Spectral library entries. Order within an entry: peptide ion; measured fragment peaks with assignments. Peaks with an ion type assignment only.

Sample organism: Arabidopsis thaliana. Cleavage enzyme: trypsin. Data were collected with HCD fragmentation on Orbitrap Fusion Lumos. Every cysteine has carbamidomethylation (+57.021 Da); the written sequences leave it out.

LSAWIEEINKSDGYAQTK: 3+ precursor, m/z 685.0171
159.091 92 W immonium
173.128 57 a2
183.112 59 b2-H2O
201.123 47 b2
215.138 17 internal-IE-CO
225.123 14 internal-IE-H2O
230.128 17 internal-AW-CO
243.136 21 internal-IE
248.160 37 y2
254.150 48 b3-H2O
258.123 49 internal-AW
259.093 15 internal-EE
345.155 32 internal-SAW
354.167 14 internal-IEE-H2O
372.177 29 internal-IEE
376.220 11 y3
430.245 21 a4
447.257 23 y4
458.240 19 b4
556.275 15 y10++
612.817 17 y11++
667.341 47 y6
677.343 31 y12++
732.853 33 y13-H2O++
741.859 71 y13++
782.371 30 y7
789.892 15 y14-NH3++
798.403 100 y14++
869.403 75 y8
882.935 12 y15-NH3++
891.443 45 y15++
926.960 51 y16++
970.478 53 y17++
997.501 27 y9
1111.541 59 y10
1224.627 29 y11
1353.672 20 y12
1482.711 26 y13
Estimated probability: 0.90